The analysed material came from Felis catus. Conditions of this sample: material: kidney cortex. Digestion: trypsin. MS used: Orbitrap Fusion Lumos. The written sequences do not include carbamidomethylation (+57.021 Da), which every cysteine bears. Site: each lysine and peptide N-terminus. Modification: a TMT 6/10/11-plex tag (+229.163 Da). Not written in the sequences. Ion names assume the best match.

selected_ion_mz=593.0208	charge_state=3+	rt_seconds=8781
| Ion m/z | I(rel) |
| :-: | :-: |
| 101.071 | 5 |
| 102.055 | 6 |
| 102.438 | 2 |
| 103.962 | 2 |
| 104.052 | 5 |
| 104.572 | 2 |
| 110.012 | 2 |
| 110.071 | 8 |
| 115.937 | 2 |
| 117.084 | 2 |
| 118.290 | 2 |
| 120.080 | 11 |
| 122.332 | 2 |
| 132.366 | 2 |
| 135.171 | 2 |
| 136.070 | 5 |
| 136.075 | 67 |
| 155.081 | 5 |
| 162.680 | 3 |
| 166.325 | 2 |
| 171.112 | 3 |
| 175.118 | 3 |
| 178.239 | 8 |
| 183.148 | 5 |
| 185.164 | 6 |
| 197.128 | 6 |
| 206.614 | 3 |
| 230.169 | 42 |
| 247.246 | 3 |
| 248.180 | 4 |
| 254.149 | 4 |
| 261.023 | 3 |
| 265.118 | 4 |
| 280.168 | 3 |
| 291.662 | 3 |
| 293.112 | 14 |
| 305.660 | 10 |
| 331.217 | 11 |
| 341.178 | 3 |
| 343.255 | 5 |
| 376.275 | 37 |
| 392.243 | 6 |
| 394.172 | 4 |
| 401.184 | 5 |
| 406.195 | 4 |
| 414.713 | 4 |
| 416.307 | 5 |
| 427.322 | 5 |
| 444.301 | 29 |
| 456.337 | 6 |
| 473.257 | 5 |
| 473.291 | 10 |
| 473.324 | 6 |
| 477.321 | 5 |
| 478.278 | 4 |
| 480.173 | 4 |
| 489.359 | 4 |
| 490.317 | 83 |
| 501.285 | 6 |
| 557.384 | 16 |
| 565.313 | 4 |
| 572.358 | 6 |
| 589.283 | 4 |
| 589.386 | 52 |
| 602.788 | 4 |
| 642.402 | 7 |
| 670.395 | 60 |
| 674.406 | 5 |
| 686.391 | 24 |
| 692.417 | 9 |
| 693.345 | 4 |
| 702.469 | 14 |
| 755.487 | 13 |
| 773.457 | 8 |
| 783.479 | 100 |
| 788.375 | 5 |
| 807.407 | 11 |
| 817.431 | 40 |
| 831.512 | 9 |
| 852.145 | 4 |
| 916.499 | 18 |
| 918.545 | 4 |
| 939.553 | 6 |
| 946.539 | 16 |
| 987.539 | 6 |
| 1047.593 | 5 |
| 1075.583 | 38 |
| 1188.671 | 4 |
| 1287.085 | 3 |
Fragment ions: 376.275 y1, 490.317 y2, 589.386 y3, 702.469 y4, 831.512 y5, 331.217 b1, 444.301 b2, 670.395 b4, 783.479 b5, 946.539 b6, 1075.583 b7, 1188.671 b8, 473.291 y2-NH3, 572.358 y3-NH3, 416.307 a2, 642.402 a4, 755.487 a5, 918.545 a6, 1047.593 a7, 265.118 internal YE-CO, 293.112 internal YE, 406.195 internal ELY, 102.055 imm E, 136.075 imm Y, 230.169 cleaved tag
Top candidate: TLPELYELVNK, probability 0.99
Mods: only the fixed ones; Theoretical neutral mass: 1776.0439 Da; Backbone bonds with an ion: 9 of 10; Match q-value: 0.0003; From protein: Alpha-L-fucosidase (FUCA2, A0ABI7WXS8); Location: 211-221; Protein's organism: Felis catus; Neutral mass: 1776.041 Da; Residues whose order the peaks leave open: P3-E4